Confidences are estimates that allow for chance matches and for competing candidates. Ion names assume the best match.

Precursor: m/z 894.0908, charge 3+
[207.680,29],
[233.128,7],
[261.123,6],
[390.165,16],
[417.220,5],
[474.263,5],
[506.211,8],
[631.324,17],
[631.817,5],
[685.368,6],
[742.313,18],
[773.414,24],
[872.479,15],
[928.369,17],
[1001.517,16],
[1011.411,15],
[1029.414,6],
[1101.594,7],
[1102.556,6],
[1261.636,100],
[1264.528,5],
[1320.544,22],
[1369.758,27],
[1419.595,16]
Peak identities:
y(4)+ 474.263
y(7)+ +GLE 773.414
y(8)+ +V 872.479
y(9)+ +E 1001.517
y(11)+ +PY 1261.636
y(11)++ 631.324
b(7)+ 742.313
b(9)+ +GE 928.369
b(10)+ +T 1029.414
b(13)+ +FSG 1320.544
b(14)+ +V 1419.595
b(10)-H2O+ 1011.411
b(10)-H2O++ 506.211
int PY-CO 233.128
int PY 261.123
int PYE 390.165
ID: HGDAFDVGETFSGVPYEVGLEAVER
Confidence: 90%
Alternative assignments: none
Modifications: none | Molecular formula: C119H174N30O41 | Monoisotopic mass: 2679.2453 Da | Mass error: +2.0 ppm | Share of listed intensity explained: 77% | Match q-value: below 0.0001 | Protein match: Oxidoreductase (RAM_01445, A0A9R0U5Q6) | Position in protein: 227-251 | Protein's organism: Amycolatopsis mediterranei

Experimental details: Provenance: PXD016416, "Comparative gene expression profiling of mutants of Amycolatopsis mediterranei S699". Species of origin: Amycolatopsis mediterranei S699. Recorded for this sample: material: cells. Proteolysis was carried out with trypsin. Instrument: Q Exactive.